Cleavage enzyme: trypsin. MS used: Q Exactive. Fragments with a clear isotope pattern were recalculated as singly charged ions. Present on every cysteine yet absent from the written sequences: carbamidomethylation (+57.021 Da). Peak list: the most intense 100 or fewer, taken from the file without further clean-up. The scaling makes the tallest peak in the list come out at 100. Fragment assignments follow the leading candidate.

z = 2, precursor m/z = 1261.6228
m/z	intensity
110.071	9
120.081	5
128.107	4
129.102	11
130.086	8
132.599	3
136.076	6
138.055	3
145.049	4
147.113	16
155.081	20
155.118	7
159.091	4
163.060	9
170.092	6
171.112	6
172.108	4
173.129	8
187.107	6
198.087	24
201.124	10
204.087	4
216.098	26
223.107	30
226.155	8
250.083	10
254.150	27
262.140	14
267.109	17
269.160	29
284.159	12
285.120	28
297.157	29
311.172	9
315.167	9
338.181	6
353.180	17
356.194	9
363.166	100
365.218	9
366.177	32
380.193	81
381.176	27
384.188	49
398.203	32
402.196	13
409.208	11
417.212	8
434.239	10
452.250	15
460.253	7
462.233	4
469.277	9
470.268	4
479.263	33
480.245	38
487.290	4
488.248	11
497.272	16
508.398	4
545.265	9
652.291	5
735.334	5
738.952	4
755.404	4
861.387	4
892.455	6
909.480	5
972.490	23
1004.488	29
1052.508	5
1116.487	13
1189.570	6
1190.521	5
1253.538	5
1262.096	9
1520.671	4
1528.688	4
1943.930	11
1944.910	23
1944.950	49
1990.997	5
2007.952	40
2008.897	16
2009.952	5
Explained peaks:
y1 +K 147.113
y2 +D 262.140
y3 +F 409.208
y4 +A 480.245
y6 +GD 652.291
y10 1116.487
y11 +H 1253.538
y19 2007.952
y19^2 1004.488
b3 +GGT 216.098
b4 +V 315.167
b5 +S 402.196
y1-18 129.102
y1-17 130.086
y4-18 462.233
y7-64 735.334
y11-64 1189.570
y19-64^2 972.490
y20-17^2 1052.508
b3-18 198.087
b4-18 297.157
b5-18 384.188
b6-18 497.272
PGV internal 254.150
PGVY internal 417.212
PGVYA internal 488.248
immonium H 110.071
immonium F 120.081
immonium Y 136.076
Peptide call: GGTVSIPGVYAGPIHGFLM[+15.9949]GDAFDK (prob. 90%)
Modified residues: oxidation on M19
Calculated monoisotopic mass: 2521.2311 Da
Error: -0.0 ppm
Explained intensity: 37%
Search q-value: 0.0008
Observed mass: 2521.231 Da